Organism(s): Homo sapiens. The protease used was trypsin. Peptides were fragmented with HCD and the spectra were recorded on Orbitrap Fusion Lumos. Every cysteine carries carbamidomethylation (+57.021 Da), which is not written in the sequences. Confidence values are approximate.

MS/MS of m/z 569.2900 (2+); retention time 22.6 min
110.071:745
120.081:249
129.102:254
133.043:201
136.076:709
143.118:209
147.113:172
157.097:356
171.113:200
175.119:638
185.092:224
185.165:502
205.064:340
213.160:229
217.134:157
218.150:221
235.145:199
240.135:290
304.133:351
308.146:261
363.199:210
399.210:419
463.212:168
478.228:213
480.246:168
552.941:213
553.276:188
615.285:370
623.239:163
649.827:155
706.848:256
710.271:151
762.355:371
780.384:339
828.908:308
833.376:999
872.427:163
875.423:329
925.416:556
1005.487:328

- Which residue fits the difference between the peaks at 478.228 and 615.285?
  Measured gap 137.057 versus residue mass 137.059: a match to histidine (H).

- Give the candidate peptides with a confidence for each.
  {"VIYFHDTSR": "99%"}

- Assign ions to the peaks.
  175.119 y1, 363.199 y3, 478.228 y4, 615.285 y5, 308.146 y5++, 762.355 y6, 925.416 y7, 463.212 y7++, 213.160 b2, 185.165 a2, 110.071 immonium H, 120.081 immonium F, 136.076 immonium Y

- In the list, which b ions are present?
  b2.

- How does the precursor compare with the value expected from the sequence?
  The error is +3.5 ppm relative to the theoretical m/z of 569.2880.

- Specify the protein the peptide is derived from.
  Layilin (LAYN, Q6UX15), residues 52 to 60.